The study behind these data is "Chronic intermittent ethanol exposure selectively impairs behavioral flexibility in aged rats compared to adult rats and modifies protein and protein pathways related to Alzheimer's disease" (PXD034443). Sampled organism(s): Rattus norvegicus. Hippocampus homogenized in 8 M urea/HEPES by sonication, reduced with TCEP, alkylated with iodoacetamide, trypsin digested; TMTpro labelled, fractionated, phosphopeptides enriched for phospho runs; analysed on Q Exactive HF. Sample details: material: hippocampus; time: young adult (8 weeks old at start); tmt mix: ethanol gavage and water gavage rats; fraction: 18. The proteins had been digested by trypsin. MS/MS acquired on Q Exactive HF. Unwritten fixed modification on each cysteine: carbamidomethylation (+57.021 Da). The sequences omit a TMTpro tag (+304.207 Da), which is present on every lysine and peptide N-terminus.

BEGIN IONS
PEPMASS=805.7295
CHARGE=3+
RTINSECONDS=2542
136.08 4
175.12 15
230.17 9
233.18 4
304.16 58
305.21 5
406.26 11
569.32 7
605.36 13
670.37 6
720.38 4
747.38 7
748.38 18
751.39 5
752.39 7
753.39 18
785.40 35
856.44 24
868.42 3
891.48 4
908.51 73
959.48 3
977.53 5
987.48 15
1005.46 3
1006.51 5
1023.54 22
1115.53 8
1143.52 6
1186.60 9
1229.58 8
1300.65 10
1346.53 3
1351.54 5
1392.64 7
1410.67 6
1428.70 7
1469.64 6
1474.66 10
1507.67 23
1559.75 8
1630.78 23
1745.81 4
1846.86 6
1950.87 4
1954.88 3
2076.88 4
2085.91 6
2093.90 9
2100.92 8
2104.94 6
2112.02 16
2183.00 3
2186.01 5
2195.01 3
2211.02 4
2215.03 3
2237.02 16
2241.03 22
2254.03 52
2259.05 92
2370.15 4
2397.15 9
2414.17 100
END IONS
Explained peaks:
| m/z | ion |
|---|---|
| 136.08 | imm. Y |
| 175.12 | y1 |
| 304.16 | y2 |
| 305.21 | cleaved tag |
| 406.26 | b1 |
| 569.32 | b2 |
| 605.36 | internal-N[Deamidated]GK |
| 670.37 | b3 |
| 720.38 | internal-N[Deamidated]GKD |
| 785.40 | b4 |
| 856.44 | b5 |
| 891.48 | y5-NH3 |
| 908.51 | y5 |
| 959.48 | a6 |
| 987.48 | b6 |
| 1005.46 | y14^2 |
| 1006.51 | y6-NH3 |
| 1023.54 | y6 |
| 1115.53 | b7 |
| 1186.60 | y7 |
| 1229.58 | b8 |
| 1300.65 | y8 |
| 1392.64 | b9 |
| 1428.70 | y9 |
| 1507.67 | b10 |
| 1559.75 | y10 |
| 1630.78 | y11 |
| 1745.81 | y12 |
| 1846.86 | y13 |
| 2112.02 | b13 |
Possible identities:
#1 TYTDAMQNYN[Deamidated]GKDER (99%)
PTMs: deamidation on N10
Formula: C90[13C]14H161N23[15N]4O36S
Precursor error: -0.1 ppm
Matched intensity: 48%
Bond coverage: 12 of 14
From protein: Tetraspanin (Tspan7, A0A9K3Y7X8)
Location: 123-137
Taxon: Rattus norvegicus